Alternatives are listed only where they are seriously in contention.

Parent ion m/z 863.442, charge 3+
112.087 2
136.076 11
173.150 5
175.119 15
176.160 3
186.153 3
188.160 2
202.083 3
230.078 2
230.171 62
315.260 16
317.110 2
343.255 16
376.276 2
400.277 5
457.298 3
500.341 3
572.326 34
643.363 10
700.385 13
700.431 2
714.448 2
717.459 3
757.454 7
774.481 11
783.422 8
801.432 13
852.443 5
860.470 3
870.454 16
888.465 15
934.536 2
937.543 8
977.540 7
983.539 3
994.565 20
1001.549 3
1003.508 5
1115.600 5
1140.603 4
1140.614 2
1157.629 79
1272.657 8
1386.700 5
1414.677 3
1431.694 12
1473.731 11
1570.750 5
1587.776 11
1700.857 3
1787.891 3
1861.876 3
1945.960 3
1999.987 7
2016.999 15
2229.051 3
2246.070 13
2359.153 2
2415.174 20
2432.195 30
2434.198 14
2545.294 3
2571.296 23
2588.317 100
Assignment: (+229.16)-IGGDAGTSLNSNDYGYGGQK(+229.16)R [0.99]
Modifications: a TMT 6/10/11-plex tag on the N-terminus and a TMT 6/10/11-plex tag on K20 | Explained intensity: 83% | Backbone bonds with an ion: 18 of 20 | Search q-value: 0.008 | From protein: Far upstream element-binding protein 1 (FUBP1, Q96AE4) | Position in protein: 45-65 | Observed mass: 2587.304 Da | Order not fixed by the main ion series: G18-K20
Fragment matches:
112.087 2 imm. R-NH3
136.076 11 imm. Y
173.150 5 n/a
175.119 15 y1
176.160 3 n/a
186.153 3 n/a
188.160 2 n/a
202.083 3 internal NS
230.078 2 internal ND
230.171 62 tag ion
315.260 16 a1
317.110 2 internal SND
343.255 16 b1
376.276 2 n/a
400.277 5 b2
457.298 3 b3
500.341 3 n/a
572.326 34 b4
643.363 10 b5
700.385 13 b6
700.431 2 y4-NH3
714.448 2 n/a
717.459 3 y4
757.454 7 y5-NH3
774.481 11 y5
783.422 8 b7-H2O
801.432 13 b7
852.443 5 n/a
860.470 3 a8
870.454 16 b8-H2O
888.465 15 b8
934.536 2 n/a
937.543 8 y6
977.540 7 y7-NH3
983.539 3 b9-H2O
994.565 20 y7
1001.549 3 b9
1003.508 5 n/a
1115.600 5 b10
1140.603 4 y8-NH3
1140.614 2 n/a
1157.629 79 y8
1272.657 8 y9
1386.700 5 y10
1414.677 3 b13-NH3
1431.694 12 b13
1473.731 11 y11
1570.750 5 y12-NH3
1587.776 11 y12
1700.857 3 y13
1787.891 3 y14
1861.876 3 n/a
1945.960 3 y16
1999.987 7 y17-NH3
2016.999 15 y17
2229.051 3 y20-NH3
2246.070 13 y20
2359.153 2 n/a
2415.174 20 n/a
2432.195 30 n/a
2434.198 14 n/a
2545.294 3 n/a
2571.296 23 n/a
2588.317 100 prec

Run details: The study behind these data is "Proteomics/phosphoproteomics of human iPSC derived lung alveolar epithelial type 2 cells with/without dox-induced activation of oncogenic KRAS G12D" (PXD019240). Derived from Homo sapiens. Experimental condition: strain: iPSC line with NKX2-1 GFP and SFTPC tdTomato reporters; material: iPSC-derived alveolar epithelial type 2 cells; genotype: doxycycline-inducible KRAS G12D in AAVS1; extract: whole proteome; tmt mix: doxycycline vs vehicle. Enzyme: trypsin. The measurements were made on Q Exactive HF-X. Charge deconvolution was applied to those fragments whose charge was readable.